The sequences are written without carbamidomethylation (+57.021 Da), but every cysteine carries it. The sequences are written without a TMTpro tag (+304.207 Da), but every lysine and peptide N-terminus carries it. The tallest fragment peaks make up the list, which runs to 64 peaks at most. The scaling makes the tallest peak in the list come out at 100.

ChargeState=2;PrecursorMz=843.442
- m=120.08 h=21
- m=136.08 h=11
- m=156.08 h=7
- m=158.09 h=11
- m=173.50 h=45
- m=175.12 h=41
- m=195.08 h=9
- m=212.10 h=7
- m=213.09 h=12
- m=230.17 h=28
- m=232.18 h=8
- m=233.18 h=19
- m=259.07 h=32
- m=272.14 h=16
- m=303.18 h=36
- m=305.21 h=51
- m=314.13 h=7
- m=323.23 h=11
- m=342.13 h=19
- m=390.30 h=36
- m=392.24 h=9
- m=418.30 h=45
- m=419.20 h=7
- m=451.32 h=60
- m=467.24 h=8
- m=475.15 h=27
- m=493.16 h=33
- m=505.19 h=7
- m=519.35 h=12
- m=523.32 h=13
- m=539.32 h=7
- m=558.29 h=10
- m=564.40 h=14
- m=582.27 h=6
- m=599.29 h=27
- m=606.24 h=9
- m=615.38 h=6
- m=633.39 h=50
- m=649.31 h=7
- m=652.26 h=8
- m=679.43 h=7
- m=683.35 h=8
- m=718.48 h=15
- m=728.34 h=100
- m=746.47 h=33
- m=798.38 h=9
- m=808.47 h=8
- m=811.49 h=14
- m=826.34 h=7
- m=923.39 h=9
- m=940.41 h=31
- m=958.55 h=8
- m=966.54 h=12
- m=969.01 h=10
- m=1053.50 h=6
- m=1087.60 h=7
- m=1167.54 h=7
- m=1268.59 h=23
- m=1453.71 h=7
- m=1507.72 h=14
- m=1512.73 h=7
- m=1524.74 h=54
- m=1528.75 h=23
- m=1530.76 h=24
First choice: ITNIPDEYFNR (firm)
PTMs: only the fixed ones | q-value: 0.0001 | Protein: Lumican (Lum, P51886) | Position in protein: 217-227 | Precursor neutral mass: 1684.869 Da | Order taken from the database: P5-D6, Y8-N10
Peaks accounted for: 728.34 (y5); 305.21 (cleaved tag); 633.39 (b3); 418.30 (b1); 175.12 (y1); 390.30 (a1); 746.47 (b4); 940.41 (y7); 599.29 (y4); 1268.59 (y10); 120.08 (Imm-F); 342.13 (internal-PDE); 272.14 (y2-NH3); 718.48 (a4); 519.35 (b2); 213.09 (internal-PD); 158.09 (y1-NH3); 136.08 (Imm-Y); 923.39 (y7-NH3); 652.26 (internal-PDEYF); 958.55 (b6); 826.34 (y6-NH3); 1167.54 (y9); 1087.60 (b7); 419.20 (y3-NH3); 505.19 (internal-PDEY); 1053.50 (y8); 582.27 (y4-NH3); 615.38 (b3-H2O)

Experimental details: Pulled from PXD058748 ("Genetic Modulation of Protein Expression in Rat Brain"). The sample originates from Rattus norvegicus. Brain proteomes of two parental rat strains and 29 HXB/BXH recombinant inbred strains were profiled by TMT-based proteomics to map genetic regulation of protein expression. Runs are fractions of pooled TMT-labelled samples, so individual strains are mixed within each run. Conditions of this sample: material: whole brain. enzyme=trypsin. How were the spectra acquired? On Orbitrap Fusion, using HCD.